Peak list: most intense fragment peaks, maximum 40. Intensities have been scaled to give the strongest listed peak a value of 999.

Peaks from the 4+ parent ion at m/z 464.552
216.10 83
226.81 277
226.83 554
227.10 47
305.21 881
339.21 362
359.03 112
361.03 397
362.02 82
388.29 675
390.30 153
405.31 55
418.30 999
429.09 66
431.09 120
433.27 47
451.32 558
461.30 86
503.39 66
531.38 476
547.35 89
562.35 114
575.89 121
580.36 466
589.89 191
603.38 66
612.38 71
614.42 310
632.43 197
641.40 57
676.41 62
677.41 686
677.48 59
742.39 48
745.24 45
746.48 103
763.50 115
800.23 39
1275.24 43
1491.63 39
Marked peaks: 451.32 (y1 +K(+304.21)); 580.36 (y2 +E); 677.41 (y3 +P); 339.21 (y3++); 612.38 (y5++ +NK(+304.21)); 418.30 (b1 +(+304.21)-L); 531.38 (b2 +L); 632.43 (b3 +T); 746.48 (b4 +N); 589.89 (b5++ +K(+304.21)); 562.35 (y2-H2O); 603.38 (y5-H2O++); 614.42 (b3-H2O); 390.30 (a1); 503.39 (a2); 216.10 (int. TN); 227.10 (int. PE); 547.35 (int. NK(+304.21)); 305.21 (intact tag)
Rank 1: (+304.21)-LLTNK(+304.21)PEK(+304.21)
Estimated probability: 99%
Intensity explained: 66%; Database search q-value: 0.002; Taxon: Bdellovibrio bacteriovorus; Neutral mass: 1854.179 Da

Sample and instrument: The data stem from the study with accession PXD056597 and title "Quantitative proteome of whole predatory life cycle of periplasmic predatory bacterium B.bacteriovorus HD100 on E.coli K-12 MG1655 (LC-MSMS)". Source species: Bdellovibrio bacteriovorus HD100. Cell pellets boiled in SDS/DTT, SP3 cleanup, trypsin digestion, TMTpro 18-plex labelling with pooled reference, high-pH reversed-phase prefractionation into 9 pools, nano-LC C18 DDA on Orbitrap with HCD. Conditions of this sample: strain: HD100 and K-12 MG1655; material: cell pellet; genotype: wild type; medium: Ca/HEPES buffer. For digestion, trypsin was used. What were the spectra measured on? Orbitrap Fusion Lumos.